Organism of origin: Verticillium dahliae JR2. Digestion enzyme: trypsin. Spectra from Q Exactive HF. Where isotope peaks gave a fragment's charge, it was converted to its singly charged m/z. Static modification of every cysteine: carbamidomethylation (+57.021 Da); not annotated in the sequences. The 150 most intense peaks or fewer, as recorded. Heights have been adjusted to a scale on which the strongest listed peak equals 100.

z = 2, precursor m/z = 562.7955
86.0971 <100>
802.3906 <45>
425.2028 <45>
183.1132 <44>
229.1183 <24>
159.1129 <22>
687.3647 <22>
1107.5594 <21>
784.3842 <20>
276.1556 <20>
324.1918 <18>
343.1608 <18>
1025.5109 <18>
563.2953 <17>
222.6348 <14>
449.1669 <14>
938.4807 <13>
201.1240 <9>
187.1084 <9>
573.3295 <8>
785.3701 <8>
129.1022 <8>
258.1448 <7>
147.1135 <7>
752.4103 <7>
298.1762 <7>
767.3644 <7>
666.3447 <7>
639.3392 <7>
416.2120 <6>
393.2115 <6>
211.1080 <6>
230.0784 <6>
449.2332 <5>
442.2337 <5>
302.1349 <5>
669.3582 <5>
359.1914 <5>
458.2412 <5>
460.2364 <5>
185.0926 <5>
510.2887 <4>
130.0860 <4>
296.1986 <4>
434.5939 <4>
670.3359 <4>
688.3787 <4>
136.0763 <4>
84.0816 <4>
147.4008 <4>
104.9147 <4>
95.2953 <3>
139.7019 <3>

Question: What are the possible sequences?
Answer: VSDAIESYIK, 99%

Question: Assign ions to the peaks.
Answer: 86.0971 [imm. L/I] | 159.1129 [a2] | 1025.5109 [y9] | 938.4807 [y8] | 187.1084 [b2] | 129.1022 [y1-H2O] | 147.1135 [y1] | 752.4103 [y6] | 639.3392 [y5] | 302.1349 [b3] | 510.2887 [y4] | 130.0860 [y1-NH3] | 136.0763 [imm. Y] | 84.0816 [imm. K-NH3]

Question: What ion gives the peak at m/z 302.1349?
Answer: m/z 302.1349, ion b3, the first 3 residues (VSD), charge 1+.